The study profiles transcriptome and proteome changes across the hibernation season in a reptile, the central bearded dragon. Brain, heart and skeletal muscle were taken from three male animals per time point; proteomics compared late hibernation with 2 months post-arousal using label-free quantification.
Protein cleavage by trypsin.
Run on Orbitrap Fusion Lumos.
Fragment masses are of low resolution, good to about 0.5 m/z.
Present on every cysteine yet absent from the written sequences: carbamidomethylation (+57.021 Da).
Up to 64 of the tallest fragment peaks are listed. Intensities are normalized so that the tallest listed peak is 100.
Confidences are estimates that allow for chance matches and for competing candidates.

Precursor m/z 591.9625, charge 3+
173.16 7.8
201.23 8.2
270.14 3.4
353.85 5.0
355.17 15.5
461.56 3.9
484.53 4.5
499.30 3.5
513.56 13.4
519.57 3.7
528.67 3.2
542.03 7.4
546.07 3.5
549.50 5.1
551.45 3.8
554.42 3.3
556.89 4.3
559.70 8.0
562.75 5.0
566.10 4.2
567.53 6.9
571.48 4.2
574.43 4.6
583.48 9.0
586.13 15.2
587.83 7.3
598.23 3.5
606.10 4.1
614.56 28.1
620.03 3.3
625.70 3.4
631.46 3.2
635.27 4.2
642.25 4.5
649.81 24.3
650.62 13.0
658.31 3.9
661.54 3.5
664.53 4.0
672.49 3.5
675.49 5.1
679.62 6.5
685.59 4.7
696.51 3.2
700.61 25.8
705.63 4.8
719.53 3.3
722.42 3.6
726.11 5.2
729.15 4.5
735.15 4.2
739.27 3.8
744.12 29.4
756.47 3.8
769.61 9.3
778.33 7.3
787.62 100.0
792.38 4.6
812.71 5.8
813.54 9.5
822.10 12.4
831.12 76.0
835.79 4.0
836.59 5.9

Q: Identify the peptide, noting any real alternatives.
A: LSSSTAGSSYRSQSLSR
Conf.: 0.99
Next best: n/a

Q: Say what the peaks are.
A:
ion	m/z
y(15)++	787.62
y(16)++	831.12
y(14)++	744.12
y(11)++	614.56
y(13)++ or b(14)++	700.61
y(12)++	649.81
y(16)-H2O++	822.10
b(2)	201.23
a(2)	173.16
b(9)	778.33

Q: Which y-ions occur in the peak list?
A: y11, y12, y14, y15 and y16.

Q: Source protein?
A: Alpha-internexin (INA, A0A6J0TDK1), residues 28 to 44.

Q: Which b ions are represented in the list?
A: b2 and b9.